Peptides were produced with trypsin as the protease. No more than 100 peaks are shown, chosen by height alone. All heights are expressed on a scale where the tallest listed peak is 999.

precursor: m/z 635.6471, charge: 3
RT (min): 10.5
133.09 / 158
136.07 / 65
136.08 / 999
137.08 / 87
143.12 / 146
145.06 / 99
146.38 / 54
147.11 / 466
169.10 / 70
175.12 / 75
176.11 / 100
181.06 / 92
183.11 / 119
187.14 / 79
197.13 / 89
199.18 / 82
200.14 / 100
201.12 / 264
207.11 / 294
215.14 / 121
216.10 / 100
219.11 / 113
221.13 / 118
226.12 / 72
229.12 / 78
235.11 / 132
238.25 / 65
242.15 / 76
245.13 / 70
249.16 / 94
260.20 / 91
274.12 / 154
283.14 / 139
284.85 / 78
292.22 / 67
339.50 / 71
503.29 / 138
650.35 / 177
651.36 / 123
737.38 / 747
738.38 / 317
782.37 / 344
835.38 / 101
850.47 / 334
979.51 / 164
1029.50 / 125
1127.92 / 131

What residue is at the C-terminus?
K, lysine.

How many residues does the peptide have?
The peptide is 16 residues long.

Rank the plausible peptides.
GSFYLDDKEISFENLK
Certainty: very strong, 99%

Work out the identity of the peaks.
136.08: imm(Y), 737.38: y6, 147.11: y1, 850.47: y7, 738.38: y6 13C, 207.11: int. SF-28, 201.12: int. IS, 650.35: y5, 979.51: y8, 274.12: b3-18, 503.29: y4, 235.11: int. SF, 651.36: y5 13C, 183.11: int. IS-18, 145.06: b2, 260.20: y2, 137.08: imm(Y) 13C, 229.12: int. LD

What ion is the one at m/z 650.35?
The peak at m/z 650.35 is assigned to y5, which represents the last 5 residues (FENLK), charge 1+.